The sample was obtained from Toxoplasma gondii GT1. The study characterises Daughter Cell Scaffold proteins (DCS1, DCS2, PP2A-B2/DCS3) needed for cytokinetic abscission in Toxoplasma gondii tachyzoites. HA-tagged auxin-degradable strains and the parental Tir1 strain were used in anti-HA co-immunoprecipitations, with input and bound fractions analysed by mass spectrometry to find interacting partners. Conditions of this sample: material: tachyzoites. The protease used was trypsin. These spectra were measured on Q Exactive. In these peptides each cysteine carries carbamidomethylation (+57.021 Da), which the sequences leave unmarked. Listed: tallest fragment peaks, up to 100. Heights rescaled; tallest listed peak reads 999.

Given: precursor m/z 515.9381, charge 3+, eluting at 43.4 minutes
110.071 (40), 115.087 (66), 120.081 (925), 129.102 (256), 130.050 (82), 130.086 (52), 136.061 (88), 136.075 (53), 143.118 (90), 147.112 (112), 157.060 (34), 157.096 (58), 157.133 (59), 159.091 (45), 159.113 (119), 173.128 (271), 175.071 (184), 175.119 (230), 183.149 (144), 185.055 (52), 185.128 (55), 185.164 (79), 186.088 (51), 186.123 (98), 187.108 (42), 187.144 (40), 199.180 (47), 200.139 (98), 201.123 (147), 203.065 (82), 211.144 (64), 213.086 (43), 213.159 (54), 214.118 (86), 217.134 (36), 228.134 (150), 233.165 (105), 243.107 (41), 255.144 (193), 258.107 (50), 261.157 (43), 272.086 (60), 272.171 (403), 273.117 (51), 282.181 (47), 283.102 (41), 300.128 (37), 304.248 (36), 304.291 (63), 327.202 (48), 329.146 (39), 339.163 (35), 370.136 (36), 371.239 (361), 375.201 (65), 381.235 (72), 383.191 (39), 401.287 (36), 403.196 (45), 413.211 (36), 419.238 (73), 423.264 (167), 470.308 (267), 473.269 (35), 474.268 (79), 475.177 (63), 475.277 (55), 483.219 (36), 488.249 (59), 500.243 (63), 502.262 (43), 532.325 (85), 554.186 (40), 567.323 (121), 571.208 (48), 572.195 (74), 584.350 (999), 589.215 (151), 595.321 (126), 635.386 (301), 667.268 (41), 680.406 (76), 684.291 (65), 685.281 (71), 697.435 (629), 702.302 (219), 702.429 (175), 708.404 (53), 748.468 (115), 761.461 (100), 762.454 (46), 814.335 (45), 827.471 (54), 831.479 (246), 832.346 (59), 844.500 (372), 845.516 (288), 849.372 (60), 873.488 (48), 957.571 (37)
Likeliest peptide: DSSGQNLFINVVPR (secure)
PTMs: none | Chemical formula: C67H108N20O22 | Monoisotopic mass: 1544.7947 Da | Error: -1.4 ppm | Bonds covered: 10 of 13 | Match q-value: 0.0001 | Protein match: Glutamate/leucine/phenylalanine/valine dehydrogenase family protein (TGGT1_249390, S7W941) | Location: 387-400 | Observed mass: 1544.792 Da
Ions assigned: 175.119 is y1+; 272.171 is y2+; 371.239 is y3+; 186.123 is y3++; 470.308 is y4+; 584.350 is y5+; 697.435 is y6+; 844.500 is y7+; 203.065 is b2+; 475.177 is b5+; 589.215 is b6+; 702.302 is b7+; 849.372 is b8+; 255.144 is y2-NH3+; 567.323 is y5-NH3+; 680.406 is y6-NH3+; 827.471 is y7-NH3+; 185.055 is b2-H2O+; 272.086 is b3-H2O+; 571.208 is b6-H2O+; 572.195 is b6-NH3+; 684.291 is b7-H2O+; 685.281 is b7-NH3+; 832.346 is b8-NH3+; 175.071 is a2+; 186.088 is internal GQ; 200.139 is internal NL-CO; 214.118 is internal NV; 228.134 is internal NL; 233.165 is internal LF-CO; 243.107 is internal QN; 261.157 is internal LF; 273.117 is internal SGQ; 300.128 is internal GQN; 327.202 is internal INV; 375.201 is internal NLF; 413.211 is internal GQNL; 474.268 is internal FINV; 120.081 is imm. F